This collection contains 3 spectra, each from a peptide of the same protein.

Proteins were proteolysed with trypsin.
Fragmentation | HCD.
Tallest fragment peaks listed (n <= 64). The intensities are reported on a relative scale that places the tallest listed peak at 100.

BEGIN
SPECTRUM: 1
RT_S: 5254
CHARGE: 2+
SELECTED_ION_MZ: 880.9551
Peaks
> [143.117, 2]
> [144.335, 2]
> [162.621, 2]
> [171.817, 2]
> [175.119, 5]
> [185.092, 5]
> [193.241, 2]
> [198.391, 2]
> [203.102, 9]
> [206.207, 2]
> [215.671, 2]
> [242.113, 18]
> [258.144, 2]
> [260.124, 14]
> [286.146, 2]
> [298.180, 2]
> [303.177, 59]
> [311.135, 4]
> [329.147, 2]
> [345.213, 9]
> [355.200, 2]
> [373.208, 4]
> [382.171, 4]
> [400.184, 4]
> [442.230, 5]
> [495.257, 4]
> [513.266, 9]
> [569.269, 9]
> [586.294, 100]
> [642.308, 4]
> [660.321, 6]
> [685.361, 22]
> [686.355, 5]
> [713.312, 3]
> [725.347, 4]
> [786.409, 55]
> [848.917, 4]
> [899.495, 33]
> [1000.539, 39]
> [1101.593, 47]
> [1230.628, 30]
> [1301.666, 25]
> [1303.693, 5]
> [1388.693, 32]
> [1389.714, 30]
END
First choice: TTGLSAETTITVPADQR
Match confidence: confident
Could also be: none in contention
Peak identities: y1+ (175.119) | b2-H2O+ (185.092) | b2+ (203.102) | b3-H2O+ (242.113) | int. GLS (258.144) | b3+ (260.124) | y2+ (303.177) | a4+ (345.213) | b4-H2O+ (355.200) | b4+ (373.208) | b5-H2O+ (442.230) | b6-H2O+ (513.266) | y5-NH3+ (569.269) | y5+ (586.294) | b7-H2O+ (642.308) | b7+ (660.321) | y6+ (685.361) | y7+ (786.409) | y8+ (899.495) | y9+ (1000.539) | y10+ (1101.593) | y11+ (1230.628) | y12+ (1301.666) | y13+ (1388.693)

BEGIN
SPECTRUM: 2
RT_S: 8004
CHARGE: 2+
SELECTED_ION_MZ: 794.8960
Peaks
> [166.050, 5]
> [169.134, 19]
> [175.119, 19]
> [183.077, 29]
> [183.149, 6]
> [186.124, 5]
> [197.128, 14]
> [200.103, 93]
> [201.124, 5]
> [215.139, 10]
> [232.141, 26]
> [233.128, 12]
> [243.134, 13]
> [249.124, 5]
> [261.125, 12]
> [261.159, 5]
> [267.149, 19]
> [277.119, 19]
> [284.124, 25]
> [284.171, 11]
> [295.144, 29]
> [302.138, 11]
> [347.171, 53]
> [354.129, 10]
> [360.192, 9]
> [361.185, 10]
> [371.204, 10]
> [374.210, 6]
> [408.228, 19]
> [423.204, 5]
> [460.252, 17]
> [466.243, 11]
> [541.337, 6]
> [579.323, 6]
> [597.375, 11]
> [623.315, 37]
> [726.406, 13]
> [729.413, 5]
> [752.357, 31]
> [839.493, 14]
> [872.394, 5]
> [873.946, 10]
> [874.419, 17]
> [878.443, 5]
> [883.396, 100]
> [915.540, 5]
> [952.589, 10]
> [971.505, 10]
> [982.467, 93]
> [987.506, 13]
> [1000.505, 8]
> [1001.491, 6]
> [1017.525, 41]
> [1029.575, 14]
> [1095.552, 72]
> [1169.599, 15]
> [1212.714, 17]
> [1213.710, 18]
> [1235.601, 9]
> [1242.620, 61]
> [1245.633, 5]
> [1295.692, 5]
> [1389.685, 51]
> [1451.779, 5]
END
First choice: AQFFLVMEYVEGR
Match confidence: confident
Could also be: none in contention
Peak identities: y1+ (175.119) | b2-NH3+ (183.077) | b2+ (200.103) | y2+ (232.141) | int. FL (261.159) | int. FF-CO (267.149) | int. FF (295.144) | b3+ (347.171) | y3+ (361.185) | int. FFL (408.228) | int. QFF (423.204) | y4+ (460.252) | y5+ (623.315) | y6+ (752.357) | y7+ (883.396) | y8+ (982.467) | y9+ (1095.552) | y10+ (1242.620) | y11+ (1389.685)
Further peaks fit a co-eluting peptide: DSVVFGVHTNIPYLIEILSHK (3+), giving y2+ (284.171) | y3+ (371.204) | y5+ (597.375) | y7+ (839.493) | y8+ (952.589) | b11+ (1169.599)

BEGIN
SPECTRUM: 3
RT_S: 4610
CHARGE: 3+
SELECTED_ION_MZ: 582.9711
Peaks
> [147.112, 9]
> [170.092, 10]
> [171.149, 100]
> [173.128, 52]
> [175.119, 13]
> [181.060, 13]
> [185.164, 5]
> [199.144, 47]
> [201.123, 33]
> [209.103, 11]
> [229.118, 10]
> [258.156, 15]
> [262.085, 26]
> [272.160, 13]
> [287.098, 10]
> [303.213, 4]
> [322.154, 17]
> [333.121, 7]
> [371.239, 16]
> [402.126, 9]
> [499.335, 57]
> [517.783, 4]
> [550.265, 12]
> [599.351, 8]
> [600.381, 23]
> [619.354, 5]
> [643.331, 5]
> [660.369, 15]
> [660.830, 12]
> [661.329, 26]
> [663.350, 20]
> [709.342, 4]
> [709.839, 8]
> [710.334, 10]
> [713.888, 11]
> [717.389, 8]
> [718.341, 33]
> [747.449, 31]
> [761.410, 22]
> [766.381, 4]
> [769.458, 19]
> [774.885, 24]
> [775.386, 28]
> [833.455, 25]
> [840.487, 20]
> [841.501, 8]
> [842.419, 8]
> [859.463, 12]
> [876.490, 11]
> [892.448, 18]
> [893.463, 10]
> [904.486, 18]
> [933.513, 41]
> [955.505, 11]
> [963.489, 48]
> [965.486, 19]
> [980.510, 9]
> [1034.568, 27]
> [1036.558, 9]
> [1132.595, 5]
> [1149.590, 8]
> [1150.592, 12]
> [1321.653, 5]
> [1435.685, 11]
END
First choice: VVIDGNDTGEFTPVRK
Match confidence: confident
Could also be: none in contention
Peak identities: y1+ (147.112) | a2+ (171.149) | b2+ (199.144) | int. ID-CO (201.123) | int. ID (229.118) | int. DGN (287.098) | y2+ (303.213) | int. DGND (402.126) | y4+ (499.335) | y9++ (517.783) | y5+ (600.381) | y12++ (660.830) | y13-H2O++ (709.342) | y13++ (718.341) | y6+ (747.449) | y14++ (774.885) | y14++ 13C (775.386) | y7-NH3+ (859.463) | y7+ (876.490) | y8+ (933.513) | y9+ (1034.568) | y10+ (1149.590) | y13+ (1435.685)
Further peaks fit a co-eluting peptide: NM[Oxidation]AGLLIDM[Oxidation]R (2+), giving y1+ (175.119) | b2+ (262.085) | y2+ (322.154) | b3+ (333.121) | y4+ (550.265) | y5+ (663.350) | y7+ (833.455) | y8+ (904.486)

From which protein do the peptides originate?
Protein kinase domain-containing protein (B9G79_03640, A0A1Z3N5I6, Bdellovibrio bacteriovorus).

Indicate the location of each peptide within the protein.
AQFFLVMEYVEGR (85-97), VVIDGNDTGEFTPVRK (523-538), TTGLSAETTITVPADQR (629-645).

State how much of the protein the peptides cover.
In residues: 46 of 653, or 7%.